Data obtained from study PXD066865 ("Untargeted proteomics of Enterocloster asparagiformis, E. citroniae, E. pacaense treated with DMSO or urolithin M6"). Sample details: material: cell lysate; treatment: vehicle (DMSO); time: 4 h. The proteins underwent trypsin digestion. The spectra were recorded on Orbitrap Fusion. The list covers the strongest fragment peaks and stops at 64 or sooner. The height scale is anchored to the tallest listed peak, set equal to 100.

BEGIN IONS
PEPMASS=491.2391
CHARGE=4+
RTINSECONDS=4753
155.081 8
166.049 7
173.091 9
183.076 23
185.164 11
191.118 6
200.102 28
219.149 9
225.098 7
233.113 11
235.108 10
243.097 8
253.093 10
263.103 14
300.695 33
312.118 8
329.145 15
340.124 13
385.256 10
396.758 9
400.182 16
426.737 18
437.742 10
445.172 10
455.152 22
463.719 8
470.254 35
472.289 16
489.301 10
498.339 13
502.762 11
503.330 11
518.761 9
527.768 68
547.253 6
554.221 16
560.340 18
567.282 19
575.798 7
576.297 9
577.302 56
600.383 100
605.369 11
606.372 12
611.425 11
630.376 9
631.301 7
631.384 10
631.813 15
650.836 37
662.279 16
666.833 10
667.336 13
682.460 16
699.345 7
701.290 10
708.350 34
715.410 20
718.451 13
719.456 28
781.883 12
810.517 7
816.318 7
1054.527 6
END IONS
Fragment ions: [(503.330, "y4"), (600.383, "y5 +P"), (300.695, "y5^2"), (715.410, "y6 +D"), (426.737, "y7^2 +H"), (470.254, "y8^2 +S"), (1054.527, "y9 +D"), (527.768, "y9^2"), (577.302, "y10^2 +V"), (650.836, "y11^2 +F"), (708.350, "y12^2 +D"), (781.883, "y13^2 +F"), (200.102, "b2 +AQ"), (329.145, "b3 +E"), (400.182, "b4 +A"), (547.253, "b5 +F"), (662.279, "b6 +D"), (518.761, "y9-H2O^2"), (699.345, "y12-H2O^2"), (183.076, "b2-NH3"), (312.118, "b3-NH3"), (225.098, "SH internal"), (235.108, "FD-CO internal"), (253.093, "HD internal"), (263.103, "FD internal"), (340.124, "DSH internal"), (455.152, "DSHD internal")]
Possible sequences:
1) AQEAFDFVDSHDPSIRK [secure]
Formula: C86H128N24O29
Monoisotopic mass: 1960.9279 Da
Matched intensity: 61%
Bonds covered: 12 of 16
Neutral mass: 1960.927 Da
Residues the ladder does not order: A1-Q2, S14-K17
Apparently also in the isolation window: ATQAILPLR (2+, m/z 491.81): b2 173.091, y3 385.256, y4 498.339, y5 611.425, y6 682.460, y7 810.517